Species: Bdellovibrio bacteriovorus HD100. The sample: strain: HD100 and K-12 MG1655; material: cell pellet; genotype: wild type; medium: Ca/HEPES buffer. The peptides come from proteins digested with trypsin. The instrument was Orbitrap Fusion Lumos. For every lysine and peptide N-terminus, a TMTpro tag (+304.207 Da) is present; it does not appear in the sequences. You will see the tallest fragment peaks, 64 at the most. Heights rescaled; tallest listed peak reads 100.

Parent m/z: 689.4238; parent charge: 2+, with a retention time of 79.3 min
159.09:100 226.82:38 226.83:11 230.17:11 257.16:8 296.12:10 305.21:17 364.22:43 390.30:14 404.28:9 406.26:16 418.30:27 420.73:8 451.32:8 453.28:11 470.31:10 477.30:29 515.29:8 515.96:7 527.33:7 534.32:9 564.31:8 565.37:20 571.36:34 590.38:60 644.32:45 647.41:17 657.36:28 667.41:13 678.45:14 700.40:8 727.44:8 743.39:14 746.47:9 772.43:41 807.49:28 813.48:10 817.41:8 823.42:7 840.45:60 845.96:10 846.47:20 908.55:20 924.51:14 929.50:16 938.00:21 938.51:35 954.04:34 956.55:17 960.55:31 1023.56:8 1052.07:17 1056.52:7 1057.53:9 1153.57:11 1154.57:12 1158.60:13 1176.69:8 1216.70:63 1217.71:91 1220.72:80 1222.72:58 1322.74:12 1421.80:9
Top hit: LFIETPVVR (prob. 0.99)
PTMs: only the fixed ones
Chemical formula: C59[13C]7H109N13[15N]2O16
Matched intensity: 17%
Taxon: Bdellovibrio bacteriovorus
Order not shown by the fragments: P6-R9
Interpreted peaks:
159.09 100 n/a
226.82 38 n/a
226.83 11 n/a
230.17 11 n/a
257.16 8 y2-NH3
296.12 10 n/a
305.21 17 cleaved tag
364.22 43 n/a
390.30 14 a1
404.28 9 n/a
406.26 16 n/a
418.30 27 b1
420.73 8 n/a
451.32 8 n/a
453.28 11 y4-NH3
470.31 10 y4
477.30 29 n/a
515.29 8 n/a
515.96 7 n/a
527.33 7 n/a
534.32 9 n/a
564.31 8 n/a
565.37 20 b2
571.36 34 y5
590.38 60 n/a
644.32 45 n/a
647.41 17 n/a
657.36 28 n/a
667.41 13 n/a
678.45 14 b3
700.40 8 y6
727.44 8 n/a
743.39 14 n/a
746.47 9 n/a
772.43 41 n/a
807.49 28 b4
813.48 10 y7
817.41 8 n/a
823.42 7 n/a
840.45 60 n/a
845.96 10 n/a
846.47 20 n/a
908.55 20 b5
924.51 14 n/a
929.50 16 n/a
938.00 21 n/a
938.51 35 n/a
954.04 34 n/a
956.55 17 n/a
960.55 31 y8
1023.56 8 n/a
1052.07 17 n/a
1056.52 7 n/a
1057.53 9 n/a
1153.57 11 n/a
1154.57 12 n/a
1158.60 13 n/a
1176.69 8 n/a
1216.70 63 n/a
1217.71 91 n/a
1220.72 80 n/a
1222.72 58 n/a
1322.74 12 n/a
1421.80 9 n/a
Probable co-eluting peptide: TALHLATYRPDFPSVAGWPSEPVANFHR, charge 5, m/z 688.96; its peaks: 477.30 b2, 590.38 b3, 644.32 y5, 727.44 b4, 743.39 y6, 840.45 y7, 1056.52 y9, 1153.57 y10